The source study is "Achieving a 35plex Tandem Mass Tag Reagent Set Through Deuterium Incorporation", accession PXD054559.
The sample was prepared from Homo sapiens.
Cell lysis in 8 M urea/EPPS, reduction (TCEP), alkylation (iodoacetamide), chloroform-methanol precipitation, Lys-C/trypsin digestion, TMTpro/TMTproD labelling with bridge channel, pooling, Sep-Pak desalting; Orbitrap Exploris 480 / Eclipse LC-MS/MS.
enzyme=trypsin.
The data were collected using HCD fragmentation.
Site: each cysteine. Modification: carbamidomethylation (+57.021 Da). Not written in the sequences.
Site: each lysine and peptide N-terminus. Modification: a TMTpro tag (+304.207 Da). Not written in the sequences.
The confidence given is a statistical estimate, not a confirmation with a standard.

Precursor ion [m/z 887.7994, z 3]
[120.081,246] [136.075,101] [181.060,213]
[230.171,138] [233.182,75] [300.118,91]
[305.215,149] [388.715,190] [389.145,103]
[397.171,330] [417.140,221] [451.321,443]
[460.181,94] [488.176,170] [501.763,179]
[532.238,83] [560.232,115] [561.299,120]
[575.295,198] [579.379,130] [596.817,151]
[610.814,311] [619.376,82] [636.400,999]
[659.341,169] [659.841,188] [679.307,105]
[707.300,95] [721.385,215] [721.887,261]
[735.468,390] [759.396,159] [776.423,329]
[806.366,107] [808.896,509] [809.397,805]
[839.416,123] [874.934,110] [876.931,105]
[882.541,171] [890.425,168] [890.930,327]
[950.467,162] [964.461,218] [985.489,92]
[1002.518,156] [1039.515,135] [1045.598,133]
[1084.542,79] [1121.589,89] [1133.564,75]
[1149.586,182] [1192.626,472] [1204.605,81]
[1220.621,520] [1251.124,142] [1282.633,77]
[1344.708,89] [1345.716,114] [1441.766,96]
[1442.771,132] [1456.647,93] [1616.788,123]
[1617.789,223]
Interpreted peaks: 451.321 is y1 +K, 579.379 is y2 +Q, 636.400 is y3 +G, 735.468 is y4 +V, 882.541 is y5 +F, 1045.598 is y6 +Y, 1344.708 is y9 +PSD, 1441.766 is y10 +P, 721.385 is y10++, 776.423 is b4, 388.715 is b4++, 1002.518 is b6 +PE, 501.763 is b6++, 1149.586 is b7 +F, 575.295 is b7++, 1220.621 is b8 +A, 610.814 is b8++, 659.341 is b9++ +P, 1616.788 is b12 +PSD, 808.896 is b12++, 890.425 is b13++ +Y, 619.376 is y3-NH3, 759.396 is b4-NH3, 985.489 is b6-NH3, 1121.589 is a7, 1192.626 is a8, 300.118 is internal PSD, 397.171 is internal PPSD, 560.232 is internal PPSDY, 707.300 is internal PPSDYF, 120.081 is Imm-F, 136.075 is Imm-Y, 305.215 is cleaved tag, 659.841 is b9++ isotope, 721.887 is y10++ isotope, 809.397 is b12++ isotope, 890.930 is b13++ isotope, 1345.716 is y9 isotope, 1442.771 is y10 isotope, 1617.789 is b12 isotope
Call: AERDPEFAPPSDYFVGQK
Estimated probability: 99%
Modified residues: only the fixed ones
Chemical formula: C109[13C]14H183N25[15N]4O36
Theoretical neutral mass: 2660.3732 Da
Error: +1.2 ppm
Intensity explained: 77%
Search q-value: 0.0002
Protein: Coiled-coil domain-containing protein 174 (CCDC174, Q6PII3)
Residues: 384-401
Protein's organism: Homo sapiens